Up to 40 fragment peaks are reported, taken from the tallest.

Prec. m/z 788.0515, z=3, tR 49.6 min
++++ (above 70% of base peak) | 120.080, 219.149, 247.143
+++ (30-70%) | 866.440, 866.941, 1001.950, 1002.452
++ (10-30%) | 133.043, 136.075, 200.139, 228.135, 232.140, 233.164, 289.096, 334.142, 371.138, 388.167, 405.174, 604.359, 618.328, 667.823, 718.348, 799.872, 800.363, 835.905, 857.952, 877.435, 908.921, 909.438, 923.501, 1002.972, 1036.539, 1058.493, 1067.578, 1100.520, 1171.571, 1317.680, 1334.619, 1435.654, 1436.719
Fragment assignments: y5 at 604.359, y9 at 1100.520, y10 at 1171.571, y11 at 1334.619, y11 2+ at 667.823, y12 at 1435.654, y12 2+ at 718.348, y13 2+ at 799.872, y15 2+ at 908.921, y17 2+ at 1001.950, y18 2+ at 1058.493, b2 at 247.143, b8-H2O at 909.438, a2 at 219.149, internal GEF at 334.142, internal GEFA at 405.174, imm(F) at 120.080, imm(Y) at 136.075, y17 2+ isotope at 1002.452
Ranking:
  VFIGEFAYTYAAM(ox)YDKGPFR - 0.90
PTMs: oxidation on M13
Theoretical neutral mass: 2361.1140 Da
Backbone bonds with an ion: 9 of 19
Residues the ladder does not order: V1-F2, G4-E5, F6-A7, A12-D15, K16-R20

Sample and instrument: Derived from Homo sapiens. Peptides were produced with trypsin as the protease. Peptide fragmentation: HCD.